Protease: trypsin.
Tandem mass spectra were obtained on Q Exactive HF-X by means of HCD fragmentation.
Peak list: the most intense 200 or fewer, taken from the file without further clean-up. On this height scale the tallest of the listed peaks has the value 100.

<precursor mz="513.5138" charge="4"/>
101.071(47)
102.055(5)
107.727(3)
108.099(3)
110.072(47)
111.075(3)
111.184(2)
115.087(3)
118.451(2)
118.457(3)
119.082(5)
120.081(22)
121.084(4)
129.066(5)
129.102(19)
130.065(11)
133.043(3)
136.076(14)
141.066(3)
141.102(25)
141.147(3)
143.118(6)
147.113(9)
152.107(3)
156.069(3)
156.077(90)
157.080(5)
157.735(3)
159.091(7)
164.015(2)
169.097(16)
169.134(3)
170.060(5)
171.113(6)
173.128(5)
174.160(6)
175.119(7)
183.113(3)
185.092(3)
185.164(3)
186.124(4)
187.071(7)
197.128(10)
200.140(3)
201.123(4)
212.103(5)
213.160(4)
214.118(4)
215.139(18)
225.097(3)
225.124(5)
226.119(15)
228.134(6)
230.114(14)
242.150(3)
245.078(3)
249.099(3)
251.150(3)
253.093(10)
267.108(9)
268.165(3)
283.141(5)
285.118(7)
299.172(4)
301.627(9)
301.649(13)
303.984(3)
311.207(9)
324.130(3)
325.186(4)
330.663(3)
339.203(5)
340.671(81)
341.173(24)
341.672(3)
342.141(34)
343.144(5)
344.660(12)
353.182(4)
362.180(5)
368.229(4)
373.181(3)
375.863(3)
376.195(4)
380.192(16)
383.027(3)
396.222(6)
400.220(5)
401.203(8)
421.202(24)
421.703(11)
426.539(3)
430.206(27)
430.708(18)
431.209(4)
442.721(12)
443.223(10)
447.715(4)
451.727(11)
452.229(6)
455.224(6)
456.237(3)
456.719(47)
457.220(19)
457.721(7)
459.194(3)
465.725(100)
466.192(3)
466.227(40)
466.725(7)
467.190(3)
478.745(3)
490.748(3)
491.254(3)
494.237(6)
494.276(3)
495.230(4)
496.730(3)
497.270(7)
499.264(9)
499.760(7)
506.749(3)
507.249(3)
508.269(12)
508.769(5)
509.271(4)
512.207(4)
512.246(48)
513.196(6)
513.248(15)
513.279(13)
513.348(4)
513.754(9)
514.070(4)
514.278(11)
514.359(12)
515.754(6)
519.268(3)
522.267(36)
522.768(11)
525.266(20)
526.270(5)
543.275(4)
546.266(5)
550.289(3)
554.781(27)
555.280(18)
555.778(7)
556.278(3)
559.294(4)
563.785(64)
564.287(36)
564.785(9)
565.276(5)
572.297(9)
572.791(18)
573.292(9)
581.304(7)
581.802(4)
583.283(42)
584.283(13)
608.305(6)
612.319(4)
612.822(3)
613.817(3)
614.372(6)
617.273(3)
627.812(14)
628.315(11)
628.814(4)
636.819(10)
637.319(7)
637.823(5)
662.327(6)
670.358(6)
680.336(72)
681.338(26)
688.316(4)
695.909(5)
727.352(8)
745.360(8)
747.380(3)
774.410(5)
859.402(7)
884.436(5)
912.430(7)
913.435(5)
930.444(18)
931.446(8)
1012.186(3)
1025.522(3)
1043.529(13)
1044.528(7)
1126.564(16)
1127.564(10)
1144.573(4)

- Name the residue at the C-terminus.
  Histidine [H].

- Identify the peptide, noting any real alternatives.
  {"ELHLDHNALTQVPAGLGEH": "near certain"}

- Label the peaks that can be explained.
  156.077,y1
285.118,y2
342.141,y3
455.224,y4
583.283,y6
680.336,y7
340.671,y7++
380.192,b3
608.305,b5
745.360,b6
373.181,b6++
859.402,b7
430.206,b7++
930.444,b8
465.725,b8++
1043.529,b9
522.267,b9++
1144.573,b10
572.791,b10++
636.819,b11++
267.108,y2-H2O
324.130,y3-H2O
494.237,y5-H2O
565.276,y6-H2O
283.141,y6-H2O++
662.327,y7-H2O
225.124,b2-H2O
362.180,b3-H2O
727.352,b6-H2O
421.202,b7-H2O++
912.430,b8-H2O
456.719,b8-H2O++
1025.522,b9-H2O
1126.564,b10-H2O
563.785,b10-H2O++
627.812,b11-H2O++
102.055,a1
215.139,a2
129.066,internal AG
141.102,internal PA-CO
143.118,internal GL-CO
169.097,internal PA
169.134,internal VP-CO
171.113,internal GL
187.071,internal GE
197.128,internal VP
200.140,internal QV-CO
212.103,internal TQ-H2O
225.097,internal DH-CO
226.119,internal PAG
228.134,internal QV
230.114,internal TQ
242.150,internal AGL
251.150,internal LH
253.093,internal DH
268.165,internal VPA
299.172,internal NAL
325.186,internal QVP
339.203,internal PAGL
396.222,internal QVPA
400.220,internal NALT
525.266,internal PAGLGE
101.071,imm. Q
110.072,imm. H
111.075,imm. H 13C
157.080,y1 13C
341.173,y7++ 13C
341.672,y7++ 13C2
343.144,y3 13C
421.703,b7-H2O++ 13C
430.708,b7++ 13C
431.209,b7++ 13C2
457.220,b8-H2O++ 13C
457.721,b8-H2O++ 13C2
466.227,b8++ 13C
466.725,b8++ 13C2
522.768,b9++ 13C
526.270,internal PAGLGE 13C
564.287,b10-H2O++ 13C
564.785,b10-H2O++ 13C2
573.292,b10++ 13C
584.283,y6 13C
628.315,b11-H2O++ 13C
628.814,b11-H2O++ 13C2
637.319,b11++ 13C
637.823,b11++ 13C2
681.338,y7 13C
913.435,b8-H2O 13C
931.446,b8 13C
1044.528,b9 13C
1127.564,b10-H2O 13C

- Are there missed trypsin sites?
  Zero.

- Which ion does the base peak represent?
  m/z 465.725 = b8++; the first 8 residues (ELHLDHNA), charge 2+.

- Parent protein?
  Decorin (dcn.L, Q66J59), residues 278 to 296; it is shared, with other genes numbering 1.

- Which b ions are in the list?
  b3, b5, b6, b7, b8, b9, b10 and b11.